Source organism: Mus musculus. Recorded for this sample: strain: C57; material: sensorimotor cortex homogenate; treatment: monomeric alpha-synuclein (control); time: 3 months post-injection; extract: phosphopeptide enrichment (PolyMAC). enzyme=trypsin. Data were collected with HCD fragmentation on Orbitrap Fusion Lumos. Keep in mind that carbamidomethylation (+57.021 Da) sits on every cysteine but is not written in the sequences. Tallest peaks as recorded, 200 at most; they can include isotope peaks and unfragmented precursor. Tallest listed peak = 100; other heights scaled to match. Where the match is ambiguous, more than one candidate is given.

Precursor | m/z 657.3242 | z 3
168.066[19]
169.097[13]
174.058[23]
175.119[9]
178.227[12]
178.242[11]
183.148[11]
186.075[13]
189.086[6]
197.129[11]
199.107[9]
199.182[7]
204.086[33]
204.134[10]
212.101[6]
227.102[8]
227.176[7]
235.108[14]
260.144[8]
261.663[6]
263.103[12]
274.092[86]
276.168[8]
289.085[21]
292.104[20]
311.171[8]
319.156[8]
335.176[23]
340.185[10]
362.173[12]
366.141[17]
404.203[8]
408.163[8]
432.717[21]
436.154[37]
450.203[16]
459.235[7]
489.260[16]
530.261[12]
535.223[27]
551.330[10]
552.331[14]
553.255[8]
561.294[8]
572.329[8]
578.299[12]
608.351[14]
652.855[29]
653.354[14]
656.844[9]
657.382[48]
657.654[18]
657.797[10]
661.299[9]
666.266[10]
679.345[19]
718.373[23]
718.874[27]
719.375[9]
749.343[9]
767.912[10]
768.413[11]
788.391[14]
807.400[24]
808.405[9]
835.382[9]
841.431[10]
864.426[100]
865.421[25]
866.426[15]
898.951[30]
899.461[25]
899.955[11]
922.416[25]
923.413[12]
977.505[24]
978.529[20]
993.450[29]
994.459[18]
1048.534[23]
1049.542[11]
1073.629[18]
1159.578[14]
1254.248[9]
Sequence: [+42.0106]-MDFVMKQALGGATKDMGK (confidence 99%)
Chemical formula: C84H140N22O26S3 | Error: +1.8 ppm | Bond coverage: 14 of 17 | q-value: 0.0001 | Order not fixed by the main ion series: K6-Q7, G11-A12, G17-K18
Peaks accounted for:
b1: 174.058
y2: 204.134
internal DF-CO: 235.108
internal MK: 260.144
internal DF: 263.103
b2: 289.085
y3: 335.176
internal DFV: 362.173
y8²⁺: 404.203
a3: 408.163
y9²⁺: 432.717
b3: 436.154
y4: 450.203
y10²⁺: 489.260
b4: 535.223
y16³⁺: 561.294
y5: 578.299
y13²⁺: 652.855
y13²⁺ 13C: 653.354
b5: 666.266
y6: 679.345
y14²⁺: 718.373
y14²⁺ 13C: 718.874
y14²⁺ 13C2: 719.375
y15²⁺: 767.912
y15²⁺ 13C: 768.413
y8: 807.400
y8 13C: 808.405
y16²⁺: 841.431
y9: 864.426
y9 13C: 865.421
y9 13C2: 866.426
y17²⁺: 898.951
y17²⁺ 13C: 899.461
y17²⁺ 13C2: 899.955
b7: 922.416
b7 13C: 923.413
y10: 977.505
b8: 993.450
b8 13C: 994.459
y11: 1048.534
y11 13C: 1049.542
y12-NH3: 1159.578